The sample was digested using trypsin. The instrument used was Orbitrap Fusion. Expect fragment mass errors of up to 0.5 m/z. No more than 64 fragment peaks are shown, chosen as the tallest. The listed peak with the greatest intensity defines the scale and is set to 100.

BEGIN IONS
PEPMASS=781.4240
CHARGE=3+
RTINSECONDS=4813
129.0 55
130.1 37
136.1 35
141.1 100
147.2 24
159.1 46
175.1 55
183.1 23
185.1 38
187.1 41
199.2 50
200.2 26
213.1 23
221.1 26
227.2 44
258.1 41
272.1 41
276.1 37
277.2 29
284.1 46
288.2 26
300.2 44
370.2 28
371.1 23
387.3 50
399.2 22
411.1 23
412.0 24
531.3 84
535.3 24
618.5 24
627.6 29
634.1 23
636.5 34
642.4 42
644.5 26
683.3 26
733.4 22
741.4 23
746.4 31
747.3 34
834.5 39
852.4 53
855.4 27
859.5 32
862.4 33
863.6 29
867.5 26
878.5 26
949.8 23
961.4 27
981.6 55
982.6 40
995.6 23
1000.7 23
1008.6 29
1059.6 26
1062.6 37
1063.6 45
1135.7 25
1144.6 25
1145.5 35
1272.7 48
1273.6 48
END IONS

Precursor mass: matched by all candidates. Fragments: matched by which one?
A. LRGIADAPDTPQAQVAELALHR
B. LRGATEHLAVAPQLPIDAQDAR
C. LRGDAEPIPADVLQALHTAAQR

LRGDAEPIPADVLQALHTAAQR, choice C.

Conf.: 0.99
Fragment matches: 175.1 [y1+], 370.2 [b7++], 642.4 [b6+], 683.3 [y6+], 746.4 [y14++], 852.4 [b8+], 867.5 [y8+], 949.8 [b18++], 995.6 [y9+], 1008.6 [y19++], 1135.7 [b11+]